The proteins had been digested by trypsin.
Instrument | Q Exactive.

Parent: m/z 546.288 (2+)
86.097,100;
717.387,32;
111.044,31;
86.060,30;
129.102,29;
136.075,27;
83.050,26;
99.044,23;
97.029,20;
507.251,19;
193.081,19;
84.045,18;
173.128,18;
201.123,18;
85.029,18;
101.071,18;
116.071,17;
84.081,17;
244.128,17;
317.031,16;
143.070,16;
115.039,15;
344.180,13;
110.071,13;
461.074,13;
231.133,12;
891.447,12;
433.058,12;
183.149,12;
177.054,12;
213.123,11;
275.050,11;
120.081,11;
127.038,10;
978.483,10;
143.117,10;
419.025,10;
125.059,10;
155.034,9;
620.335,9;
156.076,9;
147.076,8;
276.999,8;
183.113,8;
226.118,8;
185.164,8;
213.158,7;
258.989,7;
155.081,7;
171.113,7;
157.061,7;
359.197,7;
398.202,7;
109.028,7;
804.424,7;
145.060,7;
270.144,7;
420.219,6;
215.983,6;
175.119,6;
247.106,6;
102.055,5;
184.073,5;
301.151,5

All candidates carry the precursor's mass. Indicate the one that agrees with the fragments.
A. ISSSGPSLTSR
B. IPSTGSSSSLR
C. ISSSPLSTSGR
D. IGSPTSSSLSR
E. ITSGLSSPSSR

Answer: C (ISSSPLSTSGR). In terms of matched b and y ions, the counts are 7 for A, 2 for B, 10 for C, 3 for D and 3 for E.

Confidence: 0.99
Annotation:
86.097  imm(L/I)
173.128  a2
175.119  y1
183.113  b2-H2O
201.123  b2
270.144  b3-H2O
359.197  y7^2
420.219  y4
507.251  y5
620.335  y6
717.387  y7
804.424  y8
891.447  y9
978.483  y10